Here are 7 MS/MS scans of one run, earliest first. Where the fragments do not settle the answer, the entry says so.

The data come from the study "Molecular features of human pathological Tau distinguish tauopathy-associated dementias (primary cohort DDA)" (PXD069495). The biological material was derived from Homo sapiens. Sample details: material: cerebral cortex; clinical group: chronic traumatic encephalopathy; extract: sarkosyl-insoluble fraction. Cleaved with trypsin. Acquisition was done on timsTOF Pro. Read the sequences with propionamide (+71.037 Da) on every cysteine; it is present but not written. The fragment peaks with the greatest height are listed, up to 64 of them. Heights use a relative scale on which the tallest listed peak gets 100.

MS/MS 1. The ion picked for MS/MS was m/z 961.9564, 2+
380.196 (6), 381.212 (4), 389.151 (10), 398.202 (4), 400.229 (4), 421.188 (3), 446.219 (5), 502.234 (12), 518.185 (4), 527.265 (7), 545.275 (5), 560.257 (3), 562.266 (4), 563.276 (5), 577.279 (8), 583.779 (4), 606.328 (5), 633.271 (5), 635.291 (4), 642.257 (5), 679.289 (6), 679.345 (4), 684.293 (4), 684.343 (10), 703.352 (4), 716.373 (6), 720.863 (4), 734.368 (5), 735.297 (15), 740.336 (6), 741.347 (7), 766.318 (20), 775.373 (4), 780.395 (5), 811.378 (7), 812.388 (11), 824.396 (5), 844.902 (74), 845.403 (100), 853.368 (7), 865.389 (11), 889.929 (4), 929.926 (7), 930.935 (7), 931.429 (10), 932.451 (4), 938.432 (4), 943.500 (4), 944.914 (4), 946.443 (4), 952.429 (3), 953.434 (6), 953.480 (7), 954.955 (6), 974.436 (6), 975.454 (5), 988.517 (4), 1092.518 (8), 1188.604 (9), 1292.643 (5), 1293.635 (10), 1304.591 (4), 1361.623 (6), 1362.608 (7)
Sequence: FSPN[Deamidated]SSNPIIVSCGWDK, about even, 50%; or FSPNSSN[Deamidated]PIIVSCGWDK, less likely, 30%
Too few site-determining ions to place the modification firmly.
Peaks accounted for, assuming the first:
380.196 6 unknown
381.212 4 unknown
389.151 10 unknown
398.202 4 unknown
400.229 4 unknown
421.188 3 unknown
446.219 5 unknown
502.234 12 unknown
518.185 4 unknown
527.265 7 unknown
545.275 5 unknown
560.257 3 unknown
562.266 4 unknown
563.276 5 unknown
577.279 8 unknown
583.779 4 unknown
606.328 5 unknown
633.271 5 unknown
635.291 4 unknown
642.257 5 unknown
679.289 6 y5
679.345 4 unknown
684.293 4 unknown
684.343 10 unknown
703.352 4 unknown
716.373 6 unknown
720.863 4 unknown
734.368 5 unknown
735.297 15 b7
740.336 6 unknown
741.347 7 unknown
766.318 20 y6
775.373 4 unknown
780.395 5 unknown
811.378 7 unknown
812.388 11 unknown
824.396 5 unknown
844.902 74 y15^2
845.403 100 y15^2 isotope
853.368 7 unknown
865.389 11 y7
889.929 4 unknown
929.926 7 unknown
930.935 7 unknown
931.429 10 unknown
932.451 4 unknown
938.432 4 unknown
943.500 4 unknown
944.914 4 unknown
946.443 4 unknown
952.429 3 unknown
953.434 6 parent-NH3^2
953.480 7 unknown
954.955 6 unknown
974.436 6 unknown
975.454 5 unknown
988.517 4 unknown
1092.518 8 unknown
1188.604 9 y10
1292.643 5 unknown
1293.635 10 unknown
1304.591 4 unknown
1361.623 6 unknown
1362.608 7 unknown

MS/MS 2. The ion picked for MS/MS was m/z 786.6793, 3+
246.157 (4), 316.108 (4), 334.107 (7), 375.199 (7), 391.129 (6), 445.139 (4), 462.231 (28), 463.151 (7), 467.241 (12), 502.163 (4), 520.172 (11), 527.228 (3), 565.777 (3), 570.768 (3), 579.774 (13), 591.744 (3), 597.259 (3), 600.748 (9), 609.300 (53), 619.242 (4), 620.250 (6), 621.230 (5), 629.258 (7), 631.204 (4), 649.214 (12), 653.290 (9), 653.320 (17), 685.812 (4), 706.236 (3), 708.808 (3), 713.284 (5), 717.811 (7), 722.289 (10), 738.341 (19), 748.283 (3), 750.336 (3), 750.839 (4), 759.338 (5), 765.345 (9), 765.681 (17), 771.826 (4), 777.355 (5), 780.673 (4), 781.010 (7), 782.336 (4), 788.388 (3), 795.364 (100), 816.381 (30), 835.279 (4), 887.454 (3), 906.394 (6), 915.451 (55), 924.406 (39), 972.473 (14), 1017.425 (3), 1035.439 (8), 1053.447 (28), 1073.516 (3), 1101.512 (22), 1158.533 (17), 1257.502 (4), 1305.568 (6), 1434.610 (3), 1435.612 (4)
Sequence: unknown

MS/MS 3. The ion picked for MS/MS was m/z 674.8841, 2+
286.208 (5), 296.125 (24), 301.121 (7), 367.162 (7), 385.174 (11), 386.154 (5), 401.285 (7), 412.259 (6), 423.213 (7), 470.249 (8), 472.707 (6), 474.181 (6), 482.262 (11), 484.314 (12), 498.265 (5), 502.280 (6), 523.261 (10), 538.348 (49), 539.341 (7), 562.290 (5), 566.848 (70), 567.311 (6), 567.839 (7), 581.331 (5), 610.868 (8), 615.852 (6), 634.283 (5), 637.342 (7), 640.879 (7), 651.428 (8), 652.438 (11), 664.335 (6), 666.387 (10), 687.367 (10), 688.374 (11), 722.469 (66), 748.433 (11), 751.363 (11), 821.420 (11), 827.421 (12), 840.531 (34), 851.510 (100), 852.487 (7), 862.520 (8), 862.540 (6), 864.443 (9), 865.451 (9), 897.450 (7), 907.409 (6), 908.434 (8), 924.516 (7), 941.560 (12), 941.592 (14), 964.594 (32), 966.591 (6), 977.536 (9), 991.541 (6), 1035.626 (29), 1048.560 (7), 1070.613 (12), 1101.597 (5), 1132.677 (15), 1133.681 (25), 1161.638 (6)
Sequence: ESPAIEAIHLLR, almost certain, 99%
Peaks accounted for:
286.208 5 unknown
296.125 24 b3-H2O
301.121 7 unknown
367.162 7 b4-H2O
385.174 11 b4
386.154 5 unknown
401.285 7 y3
412.259 6 unknown
423.213 7 unknown
470.249 8 unknown
472.707 6 unknown
474.181 6 unknown
482.262 11 internal PAIEA
484.314 12 unknown
498.265 5 b5
502.280 6 unknown
523.261 10 unknown
538.348 49 y4
539.341 7 unknown
562.290 5 unknown
566.848 70 y10^2
567.311 6 unknown
567.839 7 unknown
581.331 5 unknown
610.868 8 unknown
615.852 6 unknown
634.283 5 unknown
637.342 7 unknown
640.879 7 unknown
651.428 8 y5
652.438 11 unknown
664.335 6 unknown
666.387 10 unknown
687.367 10 unknown
688.374 11 unknown
722.469 66 y6
748.433 11 unknown
751.363 11 unknown
821.420 11 unknown
827.421 12 unknown
840.531 34 unknown
851.510 100 y7
852.487 7 unknown
862.520 8 unknown
862.540 6 unknown
864.443 9 unknown
865.451 9 unknown
897.450 7 unknown
907.409 6 unknown
908.434 8 unknown
924.516 7 unknown
941.560 12 unknown
941.592 14 unknown
964.594 32 y8
966.591 6 unknown
977.536 9 unknown
991.541 6 unknown
1035.626 29 y9
1048.560 7 unknown
1070.613 12 unknown
1101.597 5 unknown
1132.677 15 y10
1133.681 25 unknown
1161.638 6 unknown

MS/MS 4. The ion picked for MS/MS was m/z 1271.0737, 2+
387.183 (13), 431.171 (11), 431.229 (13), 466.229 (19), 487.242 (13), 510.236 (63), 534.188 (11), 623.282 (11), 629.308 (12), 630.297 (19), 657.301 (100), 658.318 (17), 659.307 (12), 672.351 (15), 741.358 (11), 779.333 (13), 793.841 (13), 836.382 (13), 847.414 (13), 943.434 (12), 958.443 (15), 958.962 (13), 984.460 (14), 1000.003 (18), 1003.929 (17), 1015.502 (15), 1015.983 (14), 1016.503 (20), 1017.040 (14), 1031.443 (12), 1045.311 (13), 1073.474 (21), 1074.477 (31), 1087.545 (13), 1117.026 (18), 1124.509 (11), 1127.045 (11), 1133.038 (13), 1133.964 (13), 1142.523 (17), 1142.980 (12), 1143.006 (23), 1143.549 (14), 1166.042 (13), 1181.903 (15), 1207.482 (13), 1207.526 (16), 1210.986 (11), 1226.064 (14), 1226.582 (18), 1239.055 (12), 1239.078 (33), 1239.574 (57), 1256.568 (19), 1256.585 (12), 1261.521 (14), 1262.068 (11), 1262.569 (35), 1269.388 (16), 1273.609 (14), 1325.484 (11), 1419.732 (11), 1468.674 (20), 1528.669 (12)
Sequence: GSIHDFPGFDPN[Deamidated]QDAEALYTAM[Oxidation]K, about even, 60%
Peaks accounted for:
387.183 13 unknown
431.171 11 unknown
431.229 13 unknown
466.229 19 y4
487.242 13 unknown
510.236 63 b5
534.188 11 unknown
623.282 11 unknown
629.308 12 y5
630.297 19 unknown
657.301 100 b6
658.318 17 unknown
659.307 12 unknown
672.351 15 unknown
741.358 11 unknown
779.333 13 unknown
793.841 13 unknown
836.382 13 unknown
847.414 13 unknown
943.434 12 unknown
958.443 15 b9
958.962 13 unknown
984.460 14 unknown
1000.003 18 unknown
1003.929 17 unknown
1015.502 15 unknown
1015.983 14 unknown
1016.503 20 unknown
1017.040 14 unknown
1031.443 12 unknown
1045.311 13 unknown
1073.474 21 b10
1074.477 31 unknown
1087.545 13 unknown
1117.026 18 unknown
1124.509 11 b21^2
1127.045 11 unknown
1133.038 13 unknown
1133.964 13 unknown
1142.523 17 y20^2
1142.980 12 unknown
1143.006 23 unknown
1143.549 14 unknown
1166.042 13 unknown
1181.903 15 unknown
1207.482 13 unknown
1207.526 16 unknown
1210.986 11 unknown
1226.064 14 unknown
1226.582 18 unknown
1239.055 12 unknown
1239.078 33 parent-CH4SO^2
1239.574 57 y11-NH3
1256.568 19 unknown
1256.585 12 y11
1261.521 14 unknown
1262.068 11 parent-H2O^2
1262.569 35 parent-NH3^2
1269.388 16 unknown
1273.609 14 unknown
1325.484 11 unknown
1419.732 11 unknown
1468.674 20 y13
1528.669 12 b14

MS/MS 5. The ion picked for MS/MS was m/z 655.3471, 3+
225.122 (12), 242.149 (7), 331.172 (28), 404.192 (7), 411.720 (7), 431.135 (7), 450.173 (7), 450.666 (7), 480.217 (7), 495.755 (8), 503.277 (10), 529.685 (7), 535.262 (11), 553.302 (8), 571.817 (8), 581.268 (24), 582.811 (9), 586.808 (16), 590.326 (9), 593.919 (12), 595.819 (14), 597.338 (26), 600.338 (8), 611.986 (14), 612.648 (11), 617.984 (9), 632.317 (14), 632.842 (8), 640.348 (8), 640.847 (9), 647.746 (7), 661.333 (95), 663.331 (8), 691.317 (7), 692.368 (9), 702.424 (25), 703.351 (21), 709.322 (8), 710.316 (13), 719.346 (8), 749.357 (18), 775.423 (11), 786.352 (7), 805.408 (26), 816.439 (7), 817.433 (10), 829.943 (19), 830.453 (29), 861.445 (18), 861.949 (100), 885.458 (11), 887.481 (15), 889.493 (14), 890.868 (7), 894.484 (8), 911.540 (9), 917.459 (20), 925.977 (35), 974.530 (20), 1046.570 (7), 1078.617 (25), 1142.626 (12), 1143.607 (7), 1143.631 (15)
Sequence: IQLNDTHPALSIPELM[Oxidation]R, highly likely, 85%; or IQLNDTHPALSIP[Oxidation]ELMR, less likely, 15%
Too few site-determining ions to place the modification firmly.
Peaks accounted for, assuming the first:
225.122 12 b2-NH3
242.149 7 b2
331.172 28 y5^2
404.192 7 unknown
411.720 7 unknown
431.135 7 unknown
450.173 7 unknown
450.666 7 unknown
480.217 7 unknown
495.755 8 b9^2
503.277 10 unknown
529.685 7 unknown
535.262 11 unknown
553.302 8 unknown
571.817 8 y10^2
581.268 24 unknown
582.811 9 unknown
586.808 16 b11-H2O^2
590.326 9 unknown
593.919 12 unknown
595.819 14 b11^2
597.338 26 y5-CH4SO
600.338 8 unknown
611.986 14 unknown
612.648 11 unknown
617.984 9 unknown
632.317 14 unknown
632.842 8 unknown
640.348 8 y11^2
640.847 9 y11^2 isotope
647.746 7 unknown
661.333 95 y5
663.331 8 unknown
691.317 7 unknown
692.368 9 b13-NH3^2
702.424 25 unknown
703.351 21 unknown
709.322 8 unknown
710.316 13 unknown
719.346 8 unknown
749.357 18 unknown
775.423 11 unknown
786.352 7 unknown
805.408 26 y14^2
816.439 7 unknown
817.433 10 unknown
829.943 19 unknown
830.453 29 unknown
861.445 18 y7
861.949 100 y15^2
885.458 11 unknown
887.481 15 unknown
889.493 14 unknown
890.868 7 unknown
894.484 8 unknown
911.540 9 unknown
917.459 20 y16-NH3^2
925.977 35 y16^2
974.530 20 y8
1046.570 7 unknown
1078.617 25 unknown
1142.626 12 y10
1143.607 7 unknown
1143.631 15 y10 isotope

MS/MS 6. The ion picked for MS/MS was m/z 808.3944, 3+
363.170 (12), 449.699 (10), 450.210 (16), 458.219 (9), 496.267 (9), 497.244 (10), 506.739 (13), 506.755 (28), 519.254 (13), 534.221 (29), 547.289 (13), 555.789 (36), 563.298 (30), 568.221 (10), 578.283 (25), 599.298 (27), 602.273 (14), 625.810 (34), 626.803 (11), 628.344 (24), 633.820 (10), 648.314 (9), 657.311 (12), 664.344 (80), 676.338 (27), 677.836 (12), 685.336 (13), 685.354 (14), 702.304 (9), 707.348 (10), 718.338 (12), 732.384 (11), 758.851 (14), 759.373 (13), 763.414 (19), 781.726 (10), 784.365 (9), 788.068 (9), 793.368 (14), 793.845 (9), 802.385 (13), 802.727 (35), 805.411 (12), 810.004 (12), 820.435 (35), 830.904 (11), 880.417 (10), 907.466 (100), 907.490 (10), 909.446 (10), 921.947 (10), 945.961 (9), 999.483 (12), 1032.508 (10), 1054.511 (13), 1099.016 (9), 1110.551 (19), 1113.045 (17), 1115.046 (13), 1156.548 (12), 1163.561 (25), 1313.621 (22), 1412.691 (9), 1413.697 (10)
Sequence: PTYGDLNHLVSATM[Oxidation]SGVTTCLR, almost certain, 99%
Peaks accounted for:
363.170 12 unknown
449.699 10 b8^2
450.210 16 unknown
458.219 9 unknown
496.267 9 unknown
497.244 10 b9-H2O^2
506.739 13 unknown
506.755 28 unknown
519.254 13 unknown
534.221 29 b5
547.289 13 unknown
555.789 36 b10^2
563.298 30 y4
568.221 10 unknown
578.283 25 y10^2
599.298 27 b11^2
602.273 14 unknown
625.810 34 b12-H2O^2
626.803 11 unknown
628.344 24 unknown
633.820 10 unknown
648.314 9 y12-H2O^2
657.311 12 y12^2
664.344 80 y5
676.338 27 b13-H2O^2
677.836 12 unknown
685.336 13 b13^2
685.354 14 unknown
702.304 9 unknown
707.348 10 unknown
718.338 12 unknown
732.384 11 unknown
758.851 14 b14^2
759.373 13 unknown
763.414 19 y6
781.726 10 unknown
784.365 9 unknown
788.068 9 unknown
793.368 14 b15-H2O^2
793.845 9 unknown
802.385 13 b15^2
802.727 35 parent-NH3^3
805.411 12 unknown
810.004 12 unknown
820.435 35 y7
830.904 11 unknown
880.417 10 b17^2
907.466 100 y8
907.490 10 unknown
909.446 10 unknown
921.947 10 b18-H2O^2
945.961 9 unknown
999.483 12 unknown
1032.508 10 unknown
1054.511 13 y9
1099.016 9 unknown
1110.551 19 b10
1113.045 17 y20^2
1115.046 13 unknown
1156.548 12 unknown
1163.561 25 y21^2
1313.621 22 y12
1412.691 9 y13
1413.697 10 y13 isotope

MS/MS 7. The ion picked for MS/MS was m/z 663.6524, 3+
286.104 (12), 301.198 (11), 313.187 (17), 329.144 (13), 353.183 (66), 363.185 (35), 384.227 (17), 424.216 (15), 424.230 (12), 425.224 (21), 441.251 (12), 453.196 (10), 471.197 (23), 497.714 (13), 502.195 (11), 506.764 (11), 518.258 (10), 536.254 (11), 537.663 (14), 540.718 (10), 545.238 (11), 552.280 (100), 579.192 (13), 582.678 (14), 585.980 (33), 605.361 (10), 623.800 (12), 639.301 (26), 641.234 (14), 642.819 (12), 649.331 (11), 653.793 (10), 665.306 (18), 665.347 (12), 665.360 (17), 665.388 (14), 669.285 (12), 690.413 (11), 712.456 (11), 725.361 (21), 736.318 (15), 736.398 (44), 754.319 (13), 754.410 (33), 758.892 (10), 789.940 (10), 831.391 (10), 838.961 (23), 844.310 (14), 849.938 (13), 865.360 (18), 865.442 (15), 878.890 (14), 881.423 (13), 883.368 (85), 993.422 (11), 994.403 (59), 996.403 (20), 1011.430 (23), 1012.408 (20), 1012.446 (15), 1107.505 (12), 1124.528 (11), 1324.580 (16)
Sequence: [Glu->pyro-Glu]-ELQAQIAELQEDFESEK, more likely than not, 70%
Peaks accounted for:
286.104 12 unknown
301.198 11 unknown
313.187 17 internal LQA
329.144 13 unknown
353.183 66 b3
363.185 35 y3
384.227 17 internal AQIA
424.216 15 b4
424.230 12 unknown
425.224 21 unknown
441.251 12 unknown
453.196 10 unknown
471.197 23 unknown
497.714 13 unknown
502.195 11 unknown
506.764 11 unknown
518.258 10 unknown
536.254 11 unknown
537.663 14 unknown
540.718 10 unknown
545.238 11 unknown
552.280 100 b5
579.192 13 unknown
582.678 14 unknown
585.980 33 unknown
605.361 10 unknown
623.800 12 unknown
639.301 26 y5
641.234 14 unknown
642.819 12 unknown
649.331 11 unknown
653.793 10 y11-H2O^2
665.306 18 unknown
665.347 12 unknown
665.360 17 b6
665.388 14 unknown
669.285 12 unknown
690.413 11 unknown
712.456 11 unknown
725.361 21 unknown
736.318 15 y6-H2O
736.398 44 b7
754.319 13 y6
754.410 33 unknown
758.892 10 unknown
789.940 10 unknown
831.391 10 unknown
838.961 23 unknown
844.310 14 unknown
849.938 13 unknown
865.360 18 y7-H2O
865.442 15 b8
878.890 14 unknown
881.423 13 unknown
883.368 85 y7
993.422 11 y8-H2O
994.403 59 y8-NH3
996.403 20 unknown
1011.430 23 y8
1012.408 20 unknown
1012.446 15 unknown
1107.505 12 y9-NH3
1124.528 11 y9
1324.580 16 y11